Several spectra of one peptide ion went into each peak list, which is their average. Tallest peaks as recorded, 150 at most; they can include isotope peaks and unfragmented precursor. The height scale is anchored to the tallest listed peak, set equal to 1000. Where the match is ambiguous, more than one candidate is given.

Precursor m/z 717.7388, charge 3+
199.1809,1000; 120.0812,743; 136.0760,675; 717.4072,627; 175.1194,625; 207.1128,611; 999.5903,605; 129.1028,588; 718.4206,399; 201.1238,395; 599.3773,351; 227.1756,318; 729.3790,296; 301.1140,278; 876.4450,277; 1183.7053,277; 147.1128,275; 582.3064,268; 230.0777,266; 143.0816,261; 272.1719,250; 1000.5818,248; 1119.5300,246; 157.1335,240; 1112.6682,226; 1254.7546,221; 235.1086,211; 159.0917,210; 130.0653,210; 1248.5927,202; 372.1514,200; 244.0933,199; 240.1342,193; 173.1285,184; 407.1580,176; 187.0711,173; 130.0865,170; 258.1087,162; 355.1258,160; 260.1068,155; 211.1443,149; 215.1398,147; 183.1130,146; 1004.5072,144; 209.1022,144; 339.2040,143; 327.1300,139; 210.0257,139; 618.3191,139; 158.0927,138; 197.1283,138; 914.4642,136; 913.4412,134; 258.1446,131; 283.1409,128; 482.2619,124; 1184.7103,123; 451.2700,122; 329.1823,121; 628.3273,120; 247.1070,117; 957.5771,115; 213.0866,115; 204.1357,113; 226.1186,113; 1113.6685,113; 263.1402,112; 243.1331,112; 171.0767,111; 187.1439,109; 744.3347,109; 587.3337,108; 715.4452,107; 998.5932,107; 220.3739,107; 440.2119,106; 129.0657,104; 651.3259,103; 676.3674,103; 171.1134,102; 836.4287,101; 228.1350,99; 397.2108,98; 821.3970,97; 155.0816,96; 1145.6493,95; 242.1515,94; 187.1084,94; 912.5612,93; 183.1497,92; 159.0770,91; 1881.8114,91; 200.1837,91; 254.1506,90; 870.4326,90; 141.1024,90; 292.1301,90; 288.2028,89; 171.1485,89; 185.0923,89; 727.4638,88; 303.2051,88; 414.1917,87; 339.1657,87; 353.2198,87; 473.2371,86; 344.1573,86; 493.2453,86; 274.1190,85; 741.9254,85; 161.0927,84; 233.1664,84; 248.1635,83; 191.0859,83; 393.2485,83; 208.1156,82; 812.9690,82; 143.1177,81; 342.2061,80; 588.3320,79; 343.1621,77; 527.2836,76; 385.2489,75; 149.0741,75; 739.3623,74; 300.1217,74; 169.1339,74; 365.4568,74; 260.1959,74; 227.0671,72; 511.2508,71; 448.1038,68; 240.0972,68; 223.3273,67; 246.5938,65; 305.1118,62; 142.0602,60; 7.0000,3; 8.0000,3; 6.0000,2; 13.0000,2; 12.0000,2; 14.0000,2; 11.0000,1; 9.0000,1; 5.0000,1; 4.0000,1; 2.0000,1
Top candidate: LLDNAAADLAAISGQKPLIT[Formyl]K
Confidence in the match: fairly high
Mods: formylation on T20 | Chemical formula: C95H163N25O31 | Backbone bonds with an ion: 9 of 20 | From protein: Large ribosomal subunit protein uL5 (rplE, P62399) | Protein's organism: Escherichia coli | Order not fixed by the main ion series: N4-A5, D8-A10, S13-K16, P17-T20
Annotated peaks:
- y1-H2O, 129.10
- y1-NH3, 130.09
- y1, 147.11
- a2, 199.18
- a2 iso1, 200.18
- b2, 227.18
- int(AAD), 258.11
- y2-H2O, 258.14
- int(DNA), 301.11
- int(AISG), 329.18
- b3, 342.21
- int(LDN), 343.16
- int(DNAA), 372.15
- int(LDNA), 414.19
- b5, 527.28
- y5, 599.38
- y14++, 741.93
- y16++, 812.97
- y9, 999.59
- y9 iso1, 1000.58
- y10, 1112.67
- y10 iso1, 1113.67
- y11, 1183.71
- y11 iso1, 1184.71

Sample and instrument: Sample from Escherichia coli. These are HCD spectra.